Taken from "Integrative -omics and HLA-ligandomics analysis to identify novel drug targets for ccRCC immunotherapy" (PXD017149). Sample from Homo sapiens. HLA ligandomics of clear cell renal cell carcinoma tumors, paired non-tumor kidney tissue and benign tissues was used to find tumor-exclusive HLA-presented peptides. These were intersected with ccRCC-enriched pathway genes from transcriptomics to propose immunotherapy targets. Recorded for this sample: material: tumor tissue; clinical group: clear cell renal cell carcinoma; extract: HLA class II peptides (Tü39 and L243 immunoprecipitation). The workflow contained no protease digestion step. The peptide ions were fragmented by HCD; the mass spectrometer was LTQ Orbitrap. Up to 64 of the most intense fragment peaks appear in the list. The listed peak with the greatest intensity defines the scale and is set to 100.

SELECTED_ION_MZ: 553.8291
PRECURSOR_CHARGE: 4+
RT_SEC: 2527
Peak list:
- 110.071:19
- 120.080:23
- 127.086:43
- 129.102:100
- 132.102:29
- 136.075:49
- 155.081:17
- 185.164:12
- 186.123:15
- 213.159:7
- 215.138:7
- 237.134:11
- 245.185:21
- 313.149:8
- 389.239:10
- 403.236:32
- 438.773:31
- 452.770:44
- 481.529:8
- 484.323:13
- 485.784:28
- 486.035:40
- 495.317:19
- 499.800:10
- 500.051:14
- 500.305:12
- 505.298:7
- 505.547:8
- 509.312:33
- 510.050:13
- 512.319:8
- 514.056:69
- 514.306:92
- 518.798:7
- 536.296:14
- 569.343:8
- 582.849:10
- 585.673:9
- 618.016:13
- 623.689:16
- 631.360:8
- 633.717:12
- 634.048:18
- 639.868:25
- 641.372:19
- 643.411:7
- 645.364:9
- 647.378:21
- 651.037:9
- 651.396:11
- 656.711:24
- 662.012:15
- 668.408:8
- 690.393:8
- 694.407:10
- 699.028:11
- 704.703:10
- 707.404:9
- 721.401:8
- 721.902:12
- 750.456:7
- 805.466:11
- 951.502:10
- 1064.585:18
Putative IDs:
1) GPGTKKVHVIFNYKGKNVLI (prob. 0.99)
Elemental formula: C104H170N28O25 | Theoretical neutral mass: 2211.2892 Da | Precursor mass error: -0.9 ppm | Bond coverage: 15 of 19 | Protein match: Calreticulin (CALR, P27797) | Position in protein: 138-157 | Organism: Homo sapiens | Measured neutral mass: 2211.287 Da | Order taken from the database: G1-P2, G3-T4, G15-K16
Marked peaks: 110.071 = imm H, 120.080 = imm F, 127.086 = a2, 132.102 = y1, 136.075 = imm Y, 155.081 = b2, 185.164 = internal VI-CO, 186.123 = internal KG, 213.159 = internal VI, 237.134 = internal VH, 245.185 = y2, 313.149 = b4, 403.236 = b8^2, 452.770 = b9^2, 500.305 = b10-H2O^2, 509.312 = b10^2, 512.319 = internal PGTKK, 569.343 = b6, 582.849 = b11^2, 585.673 = b16^3, 623.689 = b17^3, 631.360 = b12-NH3^2, 634.048 = y16^3, 639.868 = b12^2, 643.411 = y6, 656.711 = b18^3, 668.408 = b7, 694.407 = b19^3, 721.401 = b13^2, 721.902 = b13^2 isotope, 805.466 = b8